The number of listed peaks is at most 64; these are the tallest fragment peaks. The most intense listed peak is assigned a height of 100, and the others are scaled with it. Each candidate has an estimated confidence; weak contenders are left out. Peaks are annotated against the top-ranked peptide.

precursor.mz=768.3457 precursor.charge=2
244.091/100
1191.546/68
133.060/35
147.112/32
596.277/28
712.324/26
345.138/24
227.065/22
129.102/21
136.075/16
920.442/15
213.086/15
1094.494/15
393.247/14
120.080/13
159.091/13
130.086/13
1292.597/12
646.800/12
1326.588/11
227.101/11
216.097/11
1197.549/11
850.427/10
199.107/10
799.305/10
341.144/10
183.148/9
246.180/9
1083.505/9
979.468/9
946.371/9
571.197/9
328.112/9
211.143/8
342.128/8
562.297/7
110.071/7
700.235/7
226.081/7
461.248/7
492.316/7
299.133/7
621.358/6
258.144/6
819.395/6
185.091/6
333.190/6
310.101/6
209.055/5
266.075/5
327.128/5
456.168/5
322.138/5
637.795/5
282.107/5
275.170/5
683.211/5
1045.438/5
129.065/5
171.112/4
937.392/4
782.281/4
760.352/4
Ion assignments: 147.112 = y(1) +K, 246.180 = y(2) +V, 393.247 = y(3) +F, 492.316 = y(4) +V, 621.358 = y(5) +E, 850.427 = y(7) +ND, 979.468 = y(8) +E, 1094.494 = y(9) +D, 1191.546 = y(10) +P, 596.277 = y(10) 2+, 1292.597 = y(11) +T, 646.800 = y(11) 2+, 244.091 = b(2) +DQ, 345.138 = b(3) +T, 129.102 = y(1)-H2O, 130.086 = y(1)-NH3, 637.795 = y(11)-H2O 2+, 226.081 = b(2)-H2O, 227.065 = b(2)-NH3, 327.128 = b(3)-H2O, 328.112 = b(3)-NH3, 216.097 = a(2), 171.112 = int TP-CO, 185.091 = int PD-CO, 199.107 = int TP, 213.086 = int PD, 342.128 = int PDE, 456.168 = int PDEN, 571.197 = int PDEND, 700.235 = int PDENDE, 120.080 = imm(F)
Best hit: DQTPDENDEVFVK (almost certain)
Theoretical neutral mass: 1534.6787 Da
Mass error: -1.2 ppm
Explained intensity: 63%
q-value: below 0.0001
Taxon: Sparus aurata
Precursor neutral mass: 1534.677 Da
Order not shown by the fragments: D1-Q2, N7-D8
Further peaks fit a co-eluting peptide: LPENYTQETWQK, charge 2, m/z 768.88; its peaks: 211.143 = b(2), 275.170 = y(2), 461.248 = y(3), 562.297 = y(4), 819.395 = y(6), 920.442 = y(7), 1083.505 = y(8), 1197.549 = y(9), 1326.588 = y(10)

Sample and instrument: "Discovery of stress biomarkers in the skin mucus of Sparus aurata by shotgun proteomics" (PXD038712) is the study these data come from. Organism of origin: Sparus aurata. Experimental condition: material: skin mucus; treatment: hypoxia. Enzymatic digestion was performed using trypsin. Tandem mass spectra were obtained on Q Exactive.